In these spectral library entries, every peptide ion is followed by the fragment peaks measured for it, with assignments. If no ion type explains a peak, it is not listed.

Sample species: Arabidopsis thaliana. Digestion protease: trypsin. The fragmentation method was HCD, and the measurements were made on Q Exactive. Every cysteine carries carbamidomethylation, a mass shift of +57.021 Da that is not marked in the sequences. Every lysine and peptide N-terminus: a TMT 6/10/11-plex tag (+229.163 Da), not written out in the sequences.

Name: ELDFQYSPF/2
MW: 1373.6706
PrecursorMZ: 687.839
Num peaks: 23
120.08 38 imm. F
136.07 50 imm. Y
157.10 12 internal SP-CO
166.09 5 y1+
167.08 1 internal SP-H2O
185.09 9 internal SP
223.11 2 internal YS-CO
230.17 13 tag ion
251.10 1 internal YS
263.14 100 y2+
276.13 4 internal FQ
331.22 5 a1+
350.17 6 y3+
359.21 20 b1+
444.30 3 a2+
472.29 10 b2+
587.32 75 b3+
706.39 7 a4+
734.39 24 b4+
834.45 10 a5+
862.45 33 b5+
1008.48 1 b6-NH3+
1025.52 4 b6+
Probability correct: 0.99

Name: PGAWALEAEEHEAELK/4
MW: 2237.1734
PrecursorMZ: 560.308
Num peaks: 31
110.07 95 imm. H
159.09 75 imm. W
173.10 11 internal EA-CO
183.08 10 internal EA-H2O
201.09 12 internal EA
215.14 15 internal LE-CO
230.17 75 tag ion
239.12 12 internal EH-CO
243.14 19 internal LE
249.10 18 internal EH-H2O
267.11 27 internal EH
376.28 100 y1+
378.15 9 internal EEH-H2O
384.25 24 b2+
396.16 18 internal EEH
427.29 33 a3+
455.29 92 b3+
467.20 13 internal AEEH
478.28 18 y6++
489.37 57 y2+
613.38 16 a4+
618.41 33 y3+
641.37 82 b4+
642.84 11 y9++
689.45 66 y4+
698.37 9 y10-H2O++
707.37 11 y10++
707.86 13 y10++ 13C
712.41 87 b5+
818.49 49 y5+
955.55 16 y6+
Probability correct: 0.99

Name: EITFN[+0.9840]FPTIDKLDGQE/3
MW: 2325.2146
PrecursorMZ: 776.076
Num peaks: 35
120.08 86 imm. F
148.06 5 y1+
171.11 11 internal PT-CO
173.05 3 internal DG
181.10 9 internal PT-H2O
186.09 8 internal GQ
199.11 11 internal PT
230.17 42 tag ion
258.11 6 y2-H2O+
259.09 6 y2-NH3+
263.10 5 internal FN[+0.9840]
301.11 3 internal DGQ
316.11 4 y3-NH3+
331.22 4 a1+
359.21 18 b1+
427.22 3 internal PTID
444.30 4 a2+
472.29 18 b2+
555.33 6 b3-H2O+
573.34 24 b3+
586.37 11 internal IDK
701.40 10 internal DKLD
720.41 10 b4+
784.47 5 internal PTIDK
817.42 3 b5-H2O+
835.44 100 b5+
883.49 4 b11++
918.51 9 y6+
954.51 10 a6+
982.50 19 b6+
1016.51 3 y7-NH3+
1033.53 15 y7+
1146.62 6 y8+
1247.66 5 y9+
1344.71 6 y10+
Probability correct: 0.99

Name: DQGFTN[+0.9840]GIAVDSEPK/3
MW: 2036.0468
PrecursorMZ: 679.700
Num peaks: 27
120.08 20 imm. F
143.12 13 internal GI-CO
171.12 7 internal GI
199.07 5 internal TN[+0.9840]-H2O
215.11 6 internal VD
217.09 5 internal TN[+0.9840]
230.17 61 tag ion
237.17 9 y2++
274.11 11 internal TN[+0.9840]G
286.15 5 internal N[+0.9840]GI
345.20 12 b1+
376.28 30 y1+
473.26 7 b2+
473.34 100 y2+
530.29 16 b3+
671.42 5 y4-H2O+
677.35 23 b4+
689.41 16 y4+
778.41 8 b5+
804.44 18 y5+
893.43 19 b6+
903.51 7 y6+
933.42 10 b7-NH3+
950.46 89 b7+
1035.56 10 a8+
1063.55 13 b8+
1134.58 13 b9+
Probability correct: 0.99